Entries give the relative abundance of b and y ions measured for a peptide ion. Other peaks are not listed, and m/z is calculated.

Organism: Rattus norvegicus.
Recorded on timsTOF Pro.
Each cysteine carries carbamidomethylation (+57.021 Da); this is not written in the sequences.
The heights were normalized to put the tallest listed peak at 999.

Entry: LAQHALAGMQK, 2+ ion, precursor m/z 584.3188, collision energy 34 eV
275.171 602 y2
450.246 855 b4
463.233 999 y4
521.283 903 b5
534.270 987 y5
634.367 686 b6
647.354 650 y6
705.404 566 b7
718.392 819 y7
762.426 999 b8
855.451 891 y8
893.466 903 b9
983.509 734 y9
1021.525 674 b10

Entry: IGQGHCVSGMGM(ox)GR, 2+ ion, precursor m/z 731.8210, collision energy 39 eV
624.259 115 y6
653.282 620 b6
711.291 482 y7
810.360 999 y8
970.390 758 y9
1164.471 494 y11
1231.502 517 b12
1288.523 310 b13

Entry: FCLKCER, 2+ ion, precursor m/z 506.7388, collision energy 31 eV
304.162 145 y2
308.106 210 b2
421.190 59 b3
464.192 448 y3
549.285 103 b4
592.287 999 y4
705.371 931 y5
709.316 108 b5
838.359 76 b6
865.402 434 y6

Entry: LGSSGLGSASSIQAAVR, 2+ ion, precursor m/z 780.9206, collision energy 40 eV
274.187 495 y2
402.198 533 b5
416.262 885 y4
515.282 894 b6
544.320 466 y5
572.304 638 b7
657.404 704 y6
659.336 247 b8
730.373 114 b9
744.436 885 y7
831.468 571 y8
902.505 676 y9
989.537 495 y10
1017.521 333 b12
1046.559 571 y11
1159.643 999 y12
1216.664 714 y13

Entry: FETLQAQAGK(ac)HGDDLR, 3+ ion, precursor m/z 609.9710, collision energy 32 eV
277.118 391 b2
288.203 715 y2
356.672 245 y6^2
378.166 319 b3
403.230 275 y3
470.236 591 y8^2
491.250 139 b4
505.754 129 y9^2
518.257 87 y4
569.784 211 y10^2
575.278 301 y5
605.302 586 y11^2
619.309 156 b5
669.331 569 y12^2
690.346 141 b6
712.337 379 y6
713.341 357 b13^2
725.873 890 y13^2
776.397 999 y14^2
818.404 134 b7
840.919 68 y15^2
882.443 177 y7
939.464 245 y8
1010.501 122 y9
1138.560 219 y10
1209.597 148 y11
1337.656 139 y12